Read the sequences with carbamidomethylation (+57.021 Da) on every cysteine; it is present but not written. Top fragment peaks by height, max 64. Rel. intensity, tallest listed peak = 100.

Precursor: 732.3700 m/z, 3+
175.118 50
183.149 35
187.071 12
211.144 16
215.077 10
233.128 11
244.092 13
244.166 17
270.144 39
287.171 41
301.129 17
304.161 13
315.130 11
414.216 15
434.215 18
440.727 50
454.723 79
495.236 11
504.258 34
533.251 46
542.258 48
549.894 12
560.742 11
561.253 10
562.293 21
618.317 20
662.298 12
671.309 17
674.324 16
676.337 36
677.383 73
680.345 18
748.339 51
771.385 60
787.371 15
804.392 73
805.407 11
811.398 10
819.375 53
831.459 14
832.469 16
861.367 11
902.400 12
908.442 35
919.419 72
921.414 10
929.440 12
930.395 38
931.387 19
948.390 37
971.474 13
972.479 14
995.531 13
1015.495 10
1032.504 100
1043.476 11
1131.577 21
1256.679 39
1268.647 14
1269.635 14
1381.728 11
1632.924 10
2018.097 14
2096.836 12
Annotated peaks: 175.12 -> y1 +R; 562.29 -> y5; 676.34 -> y6 +N; 804.39 -> y7 +Q; 919.42 -> y8 +D; 1032.50 -> y9 +L; 1131.58 -> y10 +V; 1268.65 -> y11 +H; 1381.73 -> y12 +I; 971.47 -> y16++; 787.37 -> y7-NH3; 902.40 -> y8-NH3; 414.22 -> int HYI; 495.24 -> int PPYH; 674.32 -> int PYHYI; 771.39 -> int PPYHYI
Assignment: [+43.0058]-IPPYHYIHVLDQNSNVSR
Confidence: confident
Modified residues: carbamylation on the N-terminus | Molecular formula: C98H147N29O29 | Organism: Homo sapiens

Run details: Material from Homo sapiens was analysed. Sample details: material: lung tissue; clinical group: adjacent non-tumor lung; method: label-free LC-MS/MS, Q Exactive, basic reversed-phase fractionation; fraction: bRPLC fraction 06. The proteins had been digested by trypsin. Fragmentation mode: HCD.